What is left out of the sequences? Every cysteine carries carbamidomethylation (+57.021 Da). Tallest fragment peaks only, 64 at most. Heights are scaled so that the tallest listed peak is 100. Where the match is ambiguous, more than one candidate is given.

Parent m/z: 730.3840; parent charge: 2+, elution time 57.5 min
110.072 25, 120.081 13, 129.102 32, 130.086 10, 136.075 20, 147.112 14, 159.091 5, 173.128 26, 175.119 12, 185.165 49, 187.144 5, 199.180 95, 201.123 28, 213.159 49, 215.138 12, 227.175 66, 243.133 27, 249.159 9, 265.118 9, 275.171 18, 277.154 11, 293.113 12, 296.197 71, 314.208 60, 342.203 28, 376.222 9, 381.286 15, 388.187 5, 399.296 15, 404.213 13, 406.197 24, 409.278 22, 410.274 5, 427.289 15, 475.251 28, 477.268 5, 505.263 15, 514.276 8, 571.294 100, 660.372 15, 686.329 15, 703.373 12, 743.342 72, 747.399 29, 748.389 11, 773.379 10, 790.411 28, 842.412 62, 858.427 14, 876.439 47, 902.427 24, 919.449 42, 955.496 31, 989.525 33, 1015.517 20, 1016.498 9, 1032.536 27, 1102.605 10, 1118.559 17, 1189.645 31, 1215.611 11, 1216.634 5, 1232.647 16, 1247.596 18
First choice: VLEYLVGDGPQNR
Conf.: firm
Other contenders: none close
Precursor error: +4.6 ppm
Bond coverage: 9 of 12
From protein: Endoplasmic reticulum junction formation protein lunapark (DPMN_079354, A0A9D4BQZ6)
Organism: Dreissena polymorpha
Fragment matches: 136.075 Y immonium, 175.119 y1, 185.165 a2, 213.159 b2, 314.208 a3, 342.203 b3, 376.222 internal YLV, 388.187 internal LEY-18, 406.197 internal LEY, 477.268 a4, 505.263 b4, 514.276 y4, 571.294 y5, 686.329 y6, 743.342 y7, 842.412 y8, 955.496 y9, 1118.559 y10, 1247.596 y11

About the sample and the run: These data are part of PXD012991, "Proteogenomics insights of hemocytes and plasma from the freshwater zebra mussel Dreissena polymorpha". The sample is from Dreissena polymorpha. The digest was prepared with trypsin. Note that the instrument was Q Exactive.